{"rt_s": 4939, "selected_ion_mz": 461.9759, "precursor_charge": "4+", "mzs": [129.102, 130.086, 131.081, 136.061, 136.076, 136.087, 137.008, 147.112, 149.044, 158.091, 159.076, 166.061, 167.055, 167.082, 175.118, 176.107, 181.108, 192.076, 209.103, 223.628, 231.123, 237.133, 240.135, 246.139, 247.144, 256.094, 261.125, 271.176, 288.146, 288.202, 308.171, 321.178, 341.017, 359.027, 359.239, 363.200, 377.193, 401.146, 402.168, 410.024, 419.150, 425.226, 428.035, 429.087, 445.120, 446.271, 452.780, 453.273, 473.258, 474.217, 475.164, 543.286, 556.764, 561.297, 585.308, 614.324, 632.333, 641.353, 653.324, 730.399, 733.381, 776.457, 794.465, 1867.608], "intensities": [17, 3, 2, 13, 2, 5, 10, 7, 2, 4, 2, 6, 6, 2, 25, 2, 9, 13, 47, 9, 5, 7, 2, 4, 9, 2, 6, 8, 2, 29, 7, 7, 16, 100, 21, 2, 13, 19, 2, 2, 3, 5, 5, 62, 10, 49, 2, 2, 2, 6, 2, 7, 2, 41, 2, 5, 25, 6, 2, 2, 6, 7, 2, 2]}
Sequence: AHVS(+79.97)PQKHFTADSALR - 99%
Modified residues: phosphorylation on S4 | Share of listed intensity explained: 46% | Bond coverage: 11 of 15 | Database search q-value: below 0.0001
Annotated peaks:
m/z 131.08: int. SA-28
m/z 158.09: y1-17
m/z 159.08: int. SA
m/z 175.12: y1
m/z 181.11: a2
m/z 209.10: b2
m/z 237.13: int. HV
m/z 271.18: y2-17
m/z 288.20: y2
m/z 308.17: b3
m/z 359.24: y3
m/z 377.19: b4-98
m/z 425.23: y11^3
m/z 446.27: y4
m/z 474.22: b8-18^2
m/z 475.16: b4
m/z 543.29: y5-18
m/z 561.30: y5
m/z 614.32: y6-18
m/z 632.33: y6
m/z 730.40: b7-98
m/z 733.38: y7

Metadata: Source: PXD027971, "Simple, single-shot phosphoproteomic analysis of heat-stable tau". Species listed for the study: Macaca mulatta and Rattus norvegicus. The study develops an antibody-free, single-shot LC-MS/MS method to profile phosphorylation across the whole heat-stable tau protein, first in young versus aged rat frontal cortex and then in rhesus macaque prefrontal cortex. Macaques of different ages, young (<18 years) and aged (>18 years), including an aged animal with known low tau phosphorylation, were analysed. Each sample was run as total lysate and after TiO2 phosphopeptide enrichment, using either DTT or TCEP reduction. Experimental condition: material: dorsolateral prefrontal cortex; time: 25.3 years of age; age group: aged; extract: heat-stable fraction, TiO2 phosphopeptide enrichment. Enzyme used for proteolysis: trypsin. Run on Q Exactive.